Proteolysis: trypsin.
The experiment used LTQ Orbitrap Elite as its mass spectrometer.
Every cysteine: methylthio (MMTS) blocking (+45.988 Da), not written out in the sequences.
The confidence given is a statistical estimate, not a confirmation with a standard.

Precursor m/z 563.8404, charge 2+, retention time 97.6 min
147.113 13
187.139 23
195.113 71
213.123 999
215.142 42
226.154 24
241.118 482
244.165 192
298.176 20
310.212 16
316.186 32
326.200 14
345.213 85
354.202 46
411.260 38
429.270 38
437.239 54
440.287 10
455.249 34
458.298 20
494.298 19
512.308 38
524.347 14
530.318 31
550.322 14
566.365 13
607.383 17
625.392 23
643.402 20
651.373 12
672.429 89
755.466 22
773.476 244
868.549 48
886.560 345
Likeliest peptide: (+26.02)-DVLTITLTPK
ID confidence: 85%
Monoisotopic mass: 1125.6645 Da; Precursor error: +1.5 ppm; Matched intensity: 88%; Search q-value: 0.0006; Residues the ladder does not order: D1-V2, I5-T6
Fragment ions: 147.113 = y1, 213.123 = a2, 226.154 = y2-H2O, 241.118 = b2, 244.165 = y2, 298.176 = int(TIT-H2O), 316.186 = int(TIT), 345.213 = y3, 354.202 = b3, 429.270 = int(LTIT), 437.239 = b4-H2O, 440.287 = y4-H2O, 455.249 = b4, 458.298 = y4, 550.322 = b5-H2O, 651.373 = b6-H2O, 672.429 = y6, 755.466 = y7-H2O, 773.476 = y7, 868.549 = y8-H2O, 886.560 = y8